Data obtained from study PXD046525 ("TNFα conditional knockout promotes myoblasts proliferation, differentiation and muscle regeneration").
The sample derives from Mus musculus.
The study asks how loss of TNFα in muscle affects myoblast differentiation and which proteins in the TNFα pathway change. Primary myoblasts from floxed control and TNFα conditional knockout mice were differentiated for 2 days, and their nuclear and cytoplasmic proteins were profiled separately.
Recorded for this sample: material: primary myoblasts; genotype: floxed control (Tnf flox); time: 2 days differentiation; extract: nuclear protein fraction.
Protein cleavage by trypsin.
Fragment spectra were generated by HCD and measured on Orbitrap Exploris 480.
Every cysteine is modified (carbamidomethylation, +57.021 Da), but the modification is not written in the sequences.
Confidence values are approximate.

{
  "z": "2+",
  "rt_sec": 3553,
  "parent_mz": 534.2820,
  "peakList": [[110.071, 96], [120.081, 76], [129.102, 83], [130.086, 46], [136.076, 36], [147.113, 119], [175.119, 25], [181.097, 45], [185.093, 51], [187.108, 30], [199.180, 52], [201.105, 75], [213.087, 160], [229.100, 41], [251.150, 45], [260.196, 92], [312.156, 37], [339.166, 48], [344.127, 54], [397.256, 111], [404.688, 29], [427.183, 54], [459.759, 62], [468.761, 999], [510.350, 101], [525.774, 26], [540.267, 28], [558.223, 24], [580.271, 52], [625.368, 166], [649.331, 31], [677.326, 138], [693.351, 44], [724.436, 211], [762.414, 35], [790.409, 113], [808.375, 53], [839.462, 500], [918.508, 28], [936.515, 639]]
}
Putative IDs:
#1 ASFHLDHLK: highly likely, 90%
Modified residues: none; Elemental formula: C49H74N14O13; Share of listed intensity explained: 19%; Backbone bonds with an ion: 4 of 8
Peak assignments:
immonium H: 110.071
immonium F: 120.081
y1-H2O+: 129.102
y1-NH3+: 130.086
y1+: 147.113
y2+: 260.196
y3+: 397.256
b7++: 404.688
precursor-NH3++: 525.774
y5+: 625.368
b7+: 808.375